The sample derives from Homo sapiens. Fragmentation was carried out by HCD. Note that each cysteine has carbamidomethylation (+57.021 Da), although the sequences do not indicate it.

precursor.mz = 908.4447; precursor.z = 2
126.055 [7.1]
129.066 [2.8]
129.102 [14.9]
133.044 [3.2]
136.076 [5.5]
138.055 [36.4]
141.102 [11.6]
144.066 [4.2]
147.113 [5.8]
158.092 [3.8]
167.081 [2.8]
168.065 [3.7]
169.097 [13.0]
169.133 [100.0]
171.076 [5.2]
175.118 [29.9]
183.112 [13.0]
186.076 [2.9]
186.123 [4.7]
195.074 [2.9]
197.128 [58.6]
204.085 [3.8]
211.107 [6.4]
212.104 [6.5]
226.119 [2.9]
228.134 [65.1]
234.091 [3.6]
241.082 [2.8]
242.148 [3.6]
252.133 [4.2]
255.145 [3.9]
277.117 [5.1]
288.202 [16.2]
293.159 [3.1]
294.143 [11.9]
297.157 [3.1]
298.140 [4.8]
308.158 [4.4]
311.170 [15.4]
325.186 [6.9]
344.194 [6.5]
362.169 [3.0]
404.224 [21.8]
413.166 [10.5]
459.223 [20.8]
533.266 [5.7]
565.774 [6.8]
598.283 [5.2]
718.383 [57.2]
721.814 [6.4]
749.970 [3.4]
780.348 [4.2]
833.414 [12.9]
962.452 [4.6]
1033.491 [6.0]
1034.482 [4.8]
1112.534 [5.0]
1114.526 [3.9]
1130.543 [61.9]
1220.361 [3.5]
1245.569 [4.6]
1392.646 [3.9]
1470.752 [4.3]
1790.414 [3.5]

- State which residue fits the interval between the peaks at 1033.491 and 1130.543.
  That is a gap of 97.052, so it matches proline (P) (residue mass 97.053).

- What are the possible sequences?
  INPVFDPAEDGKEASAR
Match confidence: confident

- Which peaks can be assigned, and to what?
  158.09 y1-NH3; 175.12 y1; 211.11 b2-NH3; 228.13 b2; 298.14 int. PAE; 308.16 b3-NH3; 311.17 int. NPV; 325.19 b3; 344.19 int. PVF; 362.17 int. VFD; 404.22 y4; 413.17 int. DPAE; 459.22 int. PVFD; 533.27 y5; 565.77 y11 2+; 598.28 int. PAEDGK; 718.38 y7; 833.41 y8; 962.45 y9; 1033.49 y10; 1112.53 y11-H2O; 1130.54 y11; 1245.57 y12; 1392.65 y13

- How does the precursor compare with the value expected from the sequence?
  The error is -2.8 ppm relative to the theoretical m/z of 908.4472.